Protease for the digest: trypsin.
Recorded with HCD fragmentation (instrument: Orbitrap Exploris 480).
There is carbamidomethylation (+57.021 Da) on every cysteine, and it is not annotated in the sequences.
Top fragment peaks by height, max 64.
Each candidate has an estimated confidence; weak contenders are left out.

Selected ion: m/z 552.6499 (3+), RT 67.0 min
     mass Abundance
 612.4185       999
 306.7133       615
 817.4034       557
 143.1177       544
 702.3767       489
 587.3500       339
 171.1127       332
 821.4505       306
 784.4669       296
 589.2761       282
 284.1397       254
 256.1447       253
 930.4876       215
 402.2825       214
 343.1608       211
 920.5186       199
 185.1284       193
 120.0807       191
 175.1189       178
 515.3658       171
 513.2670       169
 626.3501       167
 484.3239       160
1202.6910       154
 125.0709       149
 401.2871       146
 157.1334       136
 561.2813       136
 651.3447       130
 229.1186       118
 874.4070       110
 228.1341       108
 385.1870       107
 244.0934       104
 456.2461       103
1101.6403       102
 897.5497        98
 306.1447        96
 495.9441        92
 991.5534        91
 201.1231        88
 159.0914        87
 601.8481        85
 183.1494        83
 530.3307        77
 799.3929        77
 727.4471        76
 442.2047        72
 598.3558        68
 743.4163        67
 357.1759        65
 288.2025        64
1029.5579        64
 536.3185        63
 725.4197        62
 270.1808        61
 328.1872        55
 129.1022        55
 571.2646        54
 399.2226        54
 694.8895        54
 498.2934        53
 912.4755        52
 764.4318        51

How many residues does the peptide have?
15 residues in total.

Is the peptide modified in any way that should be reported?
No modifications to list.

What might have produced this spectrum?
VAPWTGFLGDPIVRK (almost certain)

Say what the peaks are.
402.2825	y3+ +VRK
515.3658	y4+ +I
612.4185	y5+ +P
306.7133	y5++
727.4471	y6+ +D
784.4669	y7+ +G
897.5497	y8+ +L
1101.6403	y10+ +GF
1202.6910	y11+ +T
601.8481	y11++
694.8895	y12++ +W
743.4163	y13++ +P
495.9441	y13+++
171.1127	b2+ +VA
129.1022	y1-H2O+
143.1177	a2+
306.1447	internal TGF
385.1870	internal PWT
589.2761	internal PWTGF
120.0807	immonium F
159.0914	immonium W
Looks chimeric with: AVVQDIVLDNGELLR (3+, m/z 551.98): y1+ 175.1189, b3+ 270.1808, y2+ 288.2025, y3+ 401.2871, b5+ 513.2670, y4+ 530.3307, y5+ 587.3500, b6+ 626.3501, b7+ 725.4197